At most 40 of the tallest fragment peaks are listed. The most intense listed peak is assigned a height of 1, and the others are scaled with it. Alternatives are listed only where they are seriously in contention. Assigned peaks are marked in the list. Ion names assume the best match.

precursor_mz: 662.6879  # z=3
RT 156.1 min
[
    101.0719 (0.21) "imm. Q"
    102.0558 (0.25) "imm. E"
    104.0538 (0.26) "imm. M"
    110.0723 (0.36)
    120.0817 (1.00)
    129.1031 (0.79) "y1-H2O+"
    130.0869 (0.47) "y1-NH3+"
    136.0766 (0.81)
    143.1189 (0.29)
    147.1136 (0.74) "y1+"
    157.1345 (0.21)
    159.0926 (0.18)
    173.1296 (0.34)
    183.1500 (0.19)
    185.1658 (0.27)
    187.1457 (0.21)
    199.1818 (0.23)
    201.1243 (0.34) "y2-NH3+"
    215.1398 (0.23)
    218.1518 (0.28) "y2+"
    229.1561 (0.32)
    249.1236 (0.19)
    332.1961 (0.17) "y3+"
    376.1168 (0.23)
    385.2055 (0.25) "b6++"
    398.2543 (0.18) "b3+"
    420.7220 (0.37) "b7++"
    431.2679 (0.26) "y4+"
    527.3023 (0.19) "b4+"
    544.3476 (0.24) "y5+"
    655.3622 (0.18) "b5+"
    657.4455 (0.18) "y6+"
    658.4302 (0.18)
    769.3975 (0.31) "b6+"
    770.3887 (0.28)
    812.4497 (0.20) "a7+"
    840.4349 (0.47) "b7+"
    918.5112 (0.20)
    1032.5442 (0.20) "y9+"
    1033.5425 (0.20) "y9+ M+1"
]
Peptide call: RLQEQNAIDMEIIVNAK isolated at M+1 - moderate; or RLQEQNAIDMEIIVN(+0.98)AK - very low
From protein: UTP--glucose-1-phosphate uridylyltransferase (UGP2, Q16851)
Position in protein: 341-357
Taxon: Homo sapiens
Precursor neutral mass: 1985.042 Da (M+1 peak)

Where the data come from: Organism: Homo sapiens. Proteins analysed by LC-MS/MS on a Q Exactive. The sample: method: Q Exactive, LC-MS/MS. The protease here was trypsin. Method used for fragmentation: HCD.